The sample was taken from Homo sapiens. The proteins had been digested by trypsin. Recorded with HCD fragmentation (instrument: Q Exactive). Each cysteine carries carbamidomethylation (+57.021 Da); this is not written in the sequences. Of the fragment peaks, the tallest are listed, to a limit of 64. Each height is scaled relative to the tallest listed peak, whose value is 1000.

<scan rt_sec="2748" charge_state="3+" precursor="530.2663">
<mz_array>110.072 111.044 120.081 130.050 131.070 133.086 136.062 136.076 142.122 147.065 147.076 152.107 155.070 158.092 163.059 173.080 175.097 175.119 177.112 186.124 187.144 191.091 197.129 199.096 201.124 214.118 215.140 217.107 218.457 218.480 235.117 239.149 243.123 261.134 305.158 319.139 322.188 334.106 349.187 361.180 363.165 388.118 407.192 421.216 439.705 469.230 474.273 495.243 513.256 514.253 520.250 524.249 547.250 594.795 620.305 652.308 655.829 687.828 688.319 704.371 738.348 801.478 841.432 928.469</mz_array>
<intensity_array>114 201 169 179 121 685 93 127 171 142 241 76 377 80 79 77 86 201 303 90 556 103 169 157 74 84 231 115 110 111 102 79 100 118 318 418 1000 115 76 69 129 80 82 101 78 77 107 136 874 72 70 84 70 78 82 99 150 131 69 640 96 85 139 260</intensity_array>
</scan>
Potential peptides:
1) LTADM[Oxidation]ISHPLGDFR 0.99
Calculated mass: 1587.7715 Da; Cleavages seen: 9 of 13; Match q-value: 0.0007; Protein: Cdc42 effector protein 1 (CDC42EP1, Q00587); Location: 33-46; Protein's organism: Homo sapiens; Neutral mass: 1587.777 Da; Order not shown by the fragments: M5-I6, P9-D12
Annotation: imm. H 110.07, imm. F 120.08, y1-NH3 158.09, y1 175.12, a2 187.14, b2-H2O 197.13, b2 215.14, y2-NH3 305.16, y2 322.19, int(ADM[Oxidation]) 334.11, y7²⁺ 421.22, y10²⁺ 594.80, y11-CH4SO²⁺ 620.31, y11²⁺ 652.31, y12-CH4SO²⁺ 655.83, y12²⁺ 687.83, y6 704.37, y13²⁺ 738.35, y7 841.43, y8 928.47